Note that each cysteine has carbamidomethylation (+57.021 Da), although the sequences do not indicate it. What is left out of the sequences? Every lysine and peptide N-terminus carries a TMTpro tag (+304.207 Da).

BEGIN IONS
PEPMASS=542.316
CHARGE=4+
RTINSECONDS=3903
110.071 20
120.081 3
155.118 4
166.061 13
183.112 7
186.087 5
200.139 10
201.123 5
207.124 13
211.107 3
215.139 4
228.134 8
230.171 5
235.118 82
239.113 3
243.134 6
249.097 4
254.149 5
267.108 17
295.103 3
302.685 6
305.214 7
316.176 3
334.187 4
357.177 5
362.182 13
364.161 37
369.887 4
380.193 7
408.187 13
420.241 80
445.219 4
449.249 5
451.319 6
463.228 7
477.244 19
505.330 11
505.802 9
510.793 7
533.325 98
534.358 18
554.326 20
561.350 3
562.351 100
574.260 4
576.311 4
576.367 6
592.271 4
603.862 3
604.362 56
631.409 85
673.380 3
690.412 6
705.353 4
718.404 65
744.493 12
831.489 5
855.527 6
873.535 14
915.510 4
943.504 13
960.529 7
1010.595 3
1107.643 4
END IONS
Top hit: DLANLEVPHELPT[-18.0106]K
Confidence: probable
Molecular formula: C86[13C]14H162N20[15N]4O28; Share of listed intensity explained: 79%; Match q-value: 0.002; Source protein: Transcriptional repressor p66-beta (GATAD2B, Q8WXI9); Organism: Homo sapiens; Measured neutral mass: 2165.235 Da
Assignments: 110.071 imm(H); 186.087 AN internal; 200.139 NL-CO internal; 207.124 PH-CO internal; 215.139 LE-CO internal; 228.134 NL internal; 235.118 PH internal; 239.113 HE-CO internal; 243.134 LE internal; 249.097 HE-H2O internal; 267.108 HE internal; 305.214 whole tag; 334.187 VPH internal; 357.177 NLE internal; 362.182 HEL-H2O internal; 364.161 PHE internal; 369.887 y7+++; 380.193 HEL internal; 420.241 b1+; 451.319 y1+; 463.228 EVPH internal; 477.244 PHEL internal; 505.330 a2+; 505.802 y6++; 533.325 b2+; 534.358 y2+; 554.326 y7++; 576.367 a3+; 603.862 y8++; 604.362 b3+; 631.409 y3+; 690.412 a4+; 718.404 b4+; 744.493 y4+; 831.489 b5+; 855.527 y5-H2O+; 873.535 y5+; 943.504 b6-NH3+; 960.529 b6+; 1010.595 y6+; 1107.643 y7+

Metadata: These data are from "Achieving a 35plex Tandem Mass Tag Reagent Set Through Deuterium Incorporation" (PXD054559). The sample was taken from Homo sapiens. Enzyme used for proteolysis: trypsin. The spectra were recorded with HCD fragmentation.